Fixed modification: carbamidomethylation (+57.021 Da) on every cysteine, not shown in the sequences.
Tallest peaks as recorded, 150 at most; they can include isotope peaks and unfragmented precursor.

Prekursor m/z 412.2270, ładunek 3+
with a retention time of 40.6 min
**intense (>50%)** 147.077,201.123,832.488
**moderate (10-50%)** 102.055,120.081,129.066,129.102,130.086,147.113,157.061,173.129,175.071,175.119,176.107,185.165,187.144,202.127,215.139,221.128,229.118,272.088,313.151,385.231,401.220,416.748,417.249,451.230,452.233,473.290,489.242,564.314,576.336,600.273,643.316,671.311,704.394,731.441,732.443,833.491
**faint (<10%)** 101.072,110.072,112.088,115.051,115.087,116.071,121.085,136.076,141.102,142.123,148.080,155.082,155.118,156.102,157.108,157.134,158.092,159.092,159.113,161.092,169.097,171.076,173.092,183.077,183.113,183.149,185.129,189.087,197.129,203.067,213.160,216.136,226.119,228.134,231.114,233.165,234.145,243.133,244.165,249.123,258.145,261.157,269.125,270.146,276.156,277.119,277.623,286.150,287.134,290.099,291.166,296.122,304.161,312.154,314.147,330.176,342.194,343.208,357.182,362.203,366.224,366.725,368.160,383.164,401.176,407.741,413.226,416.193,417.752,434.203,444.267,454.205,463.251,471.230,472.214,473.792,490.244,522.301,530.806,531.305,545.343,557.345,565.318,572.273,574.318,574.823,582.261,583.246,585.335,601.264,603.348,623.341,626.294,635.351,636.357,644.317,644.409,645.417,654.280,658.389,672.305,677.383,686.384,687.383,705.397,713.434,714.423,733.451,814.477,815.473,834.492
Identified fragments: 147.113 y1 +K, 276.156 y2 +E, 545.343 y4 +RL, 644.409 y5 +V, 731.441 y6 +S, 366.224 y6++, 832.488 y7 +T, 416.748 y7++, 473.290 y8++ +I, 530.806 y9++ +D, 574.318 y10++ +S, 175.071 b2 +SS, 290.099 b3 +D, 129.102 y1-H2O, 130.086 y1-NH3, 258.145 y2-H2O, 713.434 y6-H2O, 814.477 y7-H2O, 407.741 y7-H2O++, 157.061 b2-H2O, 272.088 b3-H2O, 147.077 a2, 343.208 internal SVR, 102.055 E immonium, 112.088 R-NH3 immonium, 148.080 a2 isotope, 366.725 y6++ isotope, 417.249 y7++ isotope, 417.752 y7++ 2nd isotope, 473.792 y8++ isotope, 531.305 y9++ isotope, 574.823 y10++ isotope, 645.417 y5 isotope, 732.443 y6 isotope, 733.451 y6 2nd isotope, 833.491 y7 isotope, 834.492 y7 2nd isotope
Best candidate: SSDITSVRLEK
Conf.: very strong
Chemical formula: C51H91N15O20
Calculated mass: 1233.6565 Da
Error: +2.2 ppm
Share of listed intensity explained: 38%
Neutral mass: 1233.659 Da

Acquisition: The sample was sourced from Homo sapiens. Recorded for this sample: method: Q Exactive, LC-MS/MS. The protease used was trypsin. The data were collected using HCD fragmentation.